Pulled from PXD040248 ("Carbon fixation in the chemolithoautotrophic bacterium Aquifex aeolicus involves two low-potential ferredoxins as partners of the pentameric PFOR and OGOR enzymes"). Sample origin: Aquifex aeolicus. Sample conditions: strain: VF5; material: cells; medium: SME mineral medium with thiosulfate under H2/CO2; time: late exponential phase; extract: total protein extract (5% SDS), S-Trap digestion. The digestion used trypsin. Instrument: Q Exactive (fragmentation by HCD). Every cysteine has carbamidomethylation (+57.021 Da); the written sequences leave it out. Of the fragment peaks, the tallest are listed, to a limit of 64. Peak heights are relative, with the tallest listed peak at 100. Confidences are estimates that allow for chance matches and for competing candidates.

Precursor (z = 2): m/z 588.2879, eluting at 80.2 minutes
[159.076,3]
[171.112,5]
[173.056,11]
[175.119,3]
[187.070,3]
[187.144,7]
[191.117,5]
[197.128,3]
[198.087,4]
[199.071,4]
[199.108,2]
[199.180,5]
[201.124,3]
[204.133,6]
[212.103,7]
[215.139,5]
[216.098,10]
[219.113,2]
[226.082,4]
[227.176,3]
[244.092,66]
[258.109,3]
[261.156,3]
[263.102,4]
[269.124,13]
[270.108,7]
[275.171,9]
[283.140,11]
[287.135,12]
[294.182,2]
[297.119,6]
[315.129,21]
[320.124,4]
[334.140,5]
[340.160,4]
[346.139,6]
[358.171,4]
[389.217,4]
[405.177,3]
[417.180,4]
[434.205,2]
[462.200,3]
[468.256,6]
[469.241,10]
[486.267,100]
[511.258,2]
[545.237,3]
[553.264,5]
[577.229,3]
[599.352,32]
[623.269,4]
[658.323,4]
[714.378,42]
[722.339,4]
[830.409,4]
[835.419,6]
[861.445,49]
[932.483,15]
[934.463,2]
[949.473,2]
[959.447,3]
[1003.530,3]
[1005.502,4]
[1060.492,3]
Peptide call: GDAAFDIPNAGK (prob. 99%)
PTMs: none
Chemical formula: C51H78N14O18
Monoisotopic mass: 1174.5619 Da
Precursor mass error: -0.5 ppm
Protein: Chaperone protein DnaK (dnaK, O67118)
Residues: 101-112
Taxon: Aquifex aeolicus
Measured neutral mass: 1174.561 Da
Stretches of unproven order: G1-D2, G11-K12
Labelled peaks:
y2	204.133
y3	275.171
y4	389.217
y5	486.267
y6	599.352
y7	714.378
y8	861.445
y9	932.483
y10	1003.530
b2	173.056
b3	244.092
b4	315.129
b5	462.200
b6	577.229
y5-NH3	469.241
b3-H2O	226.082
b4-H2O	297.119
a3	216.098
a4	287.135
a5	434.205
internal DA-CO	159.076
internal DA	187.070
internal AF-CO	191.117
internal PN	212.103
internal AF	219.113
internal DAA	258.109
internal FD	263.102
internal PNA	283.140
internal AFD	334.140
internal PNAG	340.160
internal DAAF	405.177